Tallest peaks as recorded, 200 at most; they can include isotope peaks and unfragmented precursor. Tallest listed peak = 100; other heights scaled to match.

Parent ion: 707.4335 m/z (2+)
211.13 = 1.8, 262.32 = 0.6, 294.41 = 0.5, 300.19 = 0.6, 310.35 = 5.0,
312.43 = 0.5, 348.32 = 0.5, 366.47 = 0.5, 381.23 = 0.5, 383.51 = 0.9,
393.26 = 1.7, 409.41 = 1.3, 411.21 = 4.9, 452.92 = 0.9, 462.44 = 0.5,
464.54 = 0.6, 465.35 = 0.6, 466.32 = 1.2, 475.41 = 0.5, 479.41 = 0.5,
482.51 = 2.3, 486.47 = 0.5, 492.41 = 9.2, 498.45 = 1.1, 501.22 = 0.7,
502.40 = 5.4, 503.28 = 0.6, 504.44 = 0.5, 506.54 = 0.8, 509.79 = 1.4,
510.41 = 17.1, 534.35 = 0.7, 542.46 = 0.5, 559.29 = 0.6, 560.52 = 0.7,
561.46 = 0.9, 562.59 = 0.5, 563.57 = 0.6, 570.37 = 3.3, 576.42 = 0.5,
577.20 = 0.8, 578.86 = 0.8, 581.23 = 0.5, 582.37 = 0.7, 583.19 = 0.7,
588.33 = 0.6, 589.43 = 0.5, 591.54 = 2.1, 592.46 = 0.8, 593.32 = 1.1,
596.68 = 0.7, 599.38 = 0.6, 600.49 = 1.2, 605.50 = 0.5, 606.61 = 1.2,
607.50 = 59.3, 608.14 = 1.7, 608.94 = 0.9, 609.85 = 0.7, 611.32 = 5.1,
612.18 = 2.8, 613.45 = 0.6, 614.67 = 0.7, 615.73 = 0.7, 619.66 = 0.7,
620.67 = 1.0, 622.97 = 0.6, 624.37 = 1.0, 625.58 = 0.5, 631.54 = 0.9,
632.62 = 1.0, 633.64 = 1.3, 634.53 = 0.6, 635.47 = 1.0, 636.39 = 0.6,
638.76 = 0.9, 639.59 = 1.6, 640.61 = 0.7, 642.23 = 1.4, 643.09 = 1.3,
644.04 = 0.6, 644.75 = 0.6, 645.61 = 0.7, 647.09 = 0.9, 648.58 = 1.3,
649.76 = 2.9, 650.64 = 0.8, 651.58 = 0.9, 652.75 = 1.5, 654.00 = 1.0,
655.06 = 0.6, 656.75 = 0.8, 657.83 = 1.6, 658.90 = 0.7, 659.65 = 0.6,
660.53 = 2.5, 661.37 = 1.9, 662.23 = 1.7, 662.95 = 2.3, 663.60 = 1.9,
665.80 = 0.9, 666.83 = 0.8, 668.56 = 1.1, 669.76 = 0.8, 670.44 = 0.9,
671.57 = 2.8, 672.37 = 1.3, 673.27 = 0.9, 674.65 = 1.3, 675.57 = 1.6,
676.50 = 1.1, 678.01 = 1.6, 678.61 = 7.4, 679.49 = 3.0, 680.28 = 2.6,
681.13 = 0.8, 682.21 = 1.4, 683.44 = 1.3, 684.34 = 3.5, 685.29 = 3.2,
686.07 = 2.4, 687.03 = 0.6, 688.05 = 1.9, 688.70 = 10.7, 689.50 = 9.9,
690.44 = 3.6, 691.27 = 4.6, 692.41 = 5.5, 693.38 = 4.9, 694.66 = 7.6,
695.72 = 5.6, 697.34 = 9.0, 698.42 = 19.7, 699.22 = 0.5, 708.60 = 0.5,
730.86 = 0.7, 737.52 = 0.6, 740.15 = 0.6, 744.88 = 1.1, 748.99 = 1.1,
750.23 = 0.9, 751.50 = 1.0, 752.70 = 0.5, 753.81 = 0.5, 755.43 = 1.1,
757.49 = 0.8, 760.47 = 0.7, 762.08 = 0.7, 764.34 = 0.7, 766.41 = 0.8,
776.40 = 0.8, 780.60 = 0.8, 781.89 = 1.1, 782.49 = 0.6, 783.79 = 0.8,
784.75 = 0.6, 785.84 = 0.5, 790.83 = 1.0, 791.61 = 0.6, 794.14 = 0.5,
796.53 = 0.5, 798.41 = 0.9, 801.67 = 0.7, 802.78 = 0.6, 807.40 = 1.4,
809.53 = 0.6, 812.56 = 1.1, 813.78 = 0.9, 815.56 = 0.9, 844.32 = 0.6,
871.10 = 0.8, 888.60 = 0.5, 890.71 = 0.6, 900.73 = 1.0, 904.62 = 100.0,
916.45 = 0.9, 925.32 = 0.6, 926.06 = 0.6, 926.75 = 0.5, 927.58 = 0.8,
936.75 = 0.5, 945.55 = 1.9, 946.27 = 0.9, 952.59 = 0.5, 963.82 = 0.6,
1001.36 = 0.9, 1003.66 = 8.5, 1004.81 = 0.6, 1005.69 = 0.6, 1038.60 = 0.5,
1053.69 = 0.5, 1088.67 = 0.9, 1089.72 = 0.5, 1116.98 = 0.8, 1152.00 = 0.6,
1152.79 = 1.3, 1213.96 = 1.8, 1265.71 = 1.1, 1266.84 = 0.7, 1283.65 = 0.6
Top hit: VTPIVPVPIHVSR
Confidence in the match: near certain, 99%
Not ruled out: none in contention
Mods: none
Elemental formula: C66H112N18O16
Theoretical neutral mass: 1412.8504 Da
Backbone bonds with an ion: 3 of 12
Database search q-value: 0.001
Source protein: GPI transamidase component GPI16 (GPI16, P38875)
Position in protein: 387-399
Ion assignments: 411.21 b4+, 482.51 a5+, 492.41 b5-H2O+, 502.40 y9++, 510.41 b5+, 607.50 b6+ or y11++, 611.32 y5+, 678.61 a7+, 698.42 parent-H2O++, 904.62 y8+, 1003.66 y9+, 1004.81 y9+ M+1

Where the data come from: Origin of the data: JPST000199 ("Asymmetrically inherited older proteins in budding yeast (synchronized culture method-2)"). Sample from Saccharomyces cerevisiae. Experimental condition: run type: fraction series; material: mother cells; time: one synchronized cell cycle from virgin G1 cells; fraction: 23. Protease: trypsin. Data acquired on LTQ Orbitrap. Fragment tolerance: 0.5 m/z.